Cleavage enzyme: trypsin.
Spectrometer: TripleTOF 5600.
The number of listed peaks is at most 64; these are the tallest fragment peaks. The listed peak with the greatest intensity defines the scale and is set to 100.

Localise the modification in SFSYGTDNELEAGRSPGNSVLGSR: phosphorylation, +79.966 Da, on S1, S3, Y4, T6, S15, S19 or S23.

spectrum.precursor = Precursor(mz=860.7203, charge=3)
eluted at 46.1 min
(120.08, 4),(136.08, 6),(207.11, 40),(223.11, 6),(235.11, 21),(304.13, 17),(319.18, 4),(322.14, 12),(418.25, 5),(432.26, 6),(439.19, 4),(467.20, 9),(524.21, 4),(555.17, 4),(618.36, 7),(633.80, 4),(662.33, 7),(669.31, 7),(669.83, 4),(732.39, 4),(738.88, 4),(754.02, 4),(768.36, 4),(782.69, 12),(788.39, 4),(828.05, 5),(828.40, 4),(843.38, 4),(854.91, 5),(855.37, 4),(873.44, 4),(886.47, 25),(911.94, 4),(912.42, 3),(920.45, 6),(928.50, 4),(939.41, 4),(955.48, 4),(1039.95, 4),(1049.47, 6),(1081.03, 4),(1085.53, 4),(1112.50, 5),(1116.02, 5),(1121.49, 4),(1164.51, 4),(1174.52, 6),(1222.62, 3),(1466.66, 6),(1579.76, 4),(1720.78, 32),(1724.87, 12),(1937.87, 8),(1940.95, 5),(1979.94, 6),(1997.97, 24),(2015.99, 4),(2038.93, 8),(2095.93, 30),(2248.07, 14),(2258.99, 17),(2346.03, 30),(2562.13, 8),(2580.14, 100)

Compatible with y6 at 618.36, y7 at 732.39 and y9 at 886.47: S15. Not compatible: S19. The evidence from y4 at 432.26, y6 at 618.36 and y9 at 886.47 fits S15 and not S23. y13(2+) at 669.31, y14 at 1466.66 and y18 at 1937.87: consistent with S15, not with T6. site: S15 | peptide: SFSYGTDNELEAGRS[Phospho]PGNSVLGSR.

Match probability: 0.99
Peak annotations: 120.08 -> immonium F, 136.08 -> immonium Y, 207.11 -> a2, 235.11 -> b2, 304.13 -> b3-18, 319.18 -> y3, 322.14 -> b3, 432.26 -> y4, 467.20 -> b4-18, 524.21 -> b5-18, 618.36 -> y6, 633.80 -> y12(2+), 669.31 -> y13(2+), 732.39 -> y7, 782.69 -> y22(3+), 828.05 -> precursor-98(3+), 854.91 -> y16(2+), 886.47 -> y9, 911.94 -> y17(2+), 920.45 -> y18-98(2+), 955.48 -> y10-98, 1039.95 -> y20-17(2+), 1081.03 -> y21-98(2+), 1121.49 -> y21-17(2+), 1164.51 -> y22-18(2+), 1466.66 -> y14, 1579.76 -> y15, 1724.87 -> y17-98, 1937.87 -> y18, 1940.95 -> y19-98, 1997.97 -> y20-98, 2038.93 -> y19, 2095.93 -> y20, 2248.07 -> y22-98, 2258.99 -> y21, 2346.03 -> y22, 2580.14 -> precursor